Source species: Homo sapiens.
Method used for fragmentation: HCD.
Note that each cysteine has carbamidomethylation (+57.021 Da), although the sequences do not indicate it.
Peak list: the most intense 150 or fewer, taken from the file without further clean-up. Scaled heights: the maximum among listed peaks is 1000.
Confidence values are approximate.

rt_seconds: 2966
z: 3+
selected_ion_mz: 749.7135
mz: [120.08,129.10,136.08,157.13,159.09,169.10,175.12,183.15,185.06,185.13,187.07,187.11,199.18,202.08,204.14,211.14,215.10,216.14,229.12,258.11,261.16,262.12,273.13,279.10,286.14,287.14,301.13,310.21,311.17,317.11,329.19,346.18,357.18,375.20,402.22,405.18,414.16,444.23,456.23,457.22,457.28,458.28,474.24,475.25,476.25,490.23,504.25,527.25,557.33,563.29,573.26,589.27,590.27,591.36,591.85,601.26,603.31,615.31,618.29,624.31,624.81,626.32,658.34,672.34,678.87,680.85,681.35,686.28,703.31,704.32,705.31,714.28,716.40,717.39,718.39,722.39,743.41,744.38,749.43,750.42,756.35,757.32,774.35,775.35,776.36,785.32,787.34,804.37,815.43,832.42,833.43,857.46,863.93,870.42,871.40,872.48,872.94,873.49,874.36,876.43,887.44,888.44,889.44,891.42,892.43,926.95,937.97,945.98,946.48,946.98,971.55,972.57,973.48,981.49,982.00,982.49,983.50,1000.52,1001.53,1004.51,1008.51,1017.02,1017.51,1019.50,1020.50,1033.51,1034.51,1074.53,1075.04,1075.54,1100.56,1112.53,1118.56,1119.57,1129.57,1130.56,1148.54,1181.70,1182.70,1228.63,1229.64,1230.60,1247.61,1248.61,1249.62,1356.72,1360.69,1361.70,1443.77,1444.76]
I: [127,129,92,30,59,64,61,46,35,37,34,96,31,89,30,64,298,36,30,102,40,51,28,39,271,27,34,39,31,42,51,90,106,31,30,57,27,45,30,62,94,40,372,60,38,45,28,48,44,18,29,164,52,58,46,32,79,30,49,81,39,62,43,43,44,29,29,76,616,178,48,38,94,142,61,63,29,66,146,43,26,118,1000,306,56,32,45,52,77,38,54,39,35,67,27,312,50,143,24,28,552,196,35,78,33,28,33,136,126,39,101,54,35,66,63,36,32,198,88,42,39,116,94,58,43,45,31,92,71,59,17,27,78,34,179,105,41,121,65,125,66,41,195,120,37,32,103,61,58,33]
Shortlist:
#1 CVGVFKN[+0.9840]GRVEIIANDQGNR: favoured
#2 CVGVFKNGR[+0.9840]VEIIANDQGNR: outside chance
Measured neutral mass: 2246.119 Da
Peak assignments (first sequence): 774.35 (y7), 703.31 (y6), 887.44 (y8), 474.24 (y4), 775.35 (y7 M+1), 1000.52 (y9), 888.44 (y8 M+1), 1247.61 (b11), 1129.57 (y10), 704.32 (y6 M+1), 589.27 (y5), 120.08 (Imm-F), 1228.63 (y11), 1248.61 (b11 M+1), 757.32 (y7-NH3), 1130.56 (y10 M+1), 1360.69 (b12), 346.18 (y3), 1001.53 (y9 M+1), 624.31 (b11²⁺), 686.28 (y6-NH3), 870.42 (y8-NH3), 1229.64 (y11 M+1), 457.22 (y4-NH3), 175.12 (y1), 1361.70 (b12 M+1), 475.25 (y4 M+1), 776.36 (y7 M+2), 590.27 (y5 M+1), 444.23 (y8²⁺), 672.34 (b12-NH3²⁺), 1230.60 (b11-NH3), 624.81 (b11²⁺ M+1), 476.25 (y4 M+2), 185.13 (int(IA)), 1249.62 (b11 M+2), 889.44 (y8 M+2), 229.12 (int(VE)), 157.13 (int(IA-CO)), 615.31 (b11-H2O²⁺), 456.23 (y4-H2O), 681.35 (b12²⁺ M+1), 680.85 (b12²⁺), 1112.53 (y10-NH3), 756.35 (y7-H2O), 1100.56 (b10-H2O)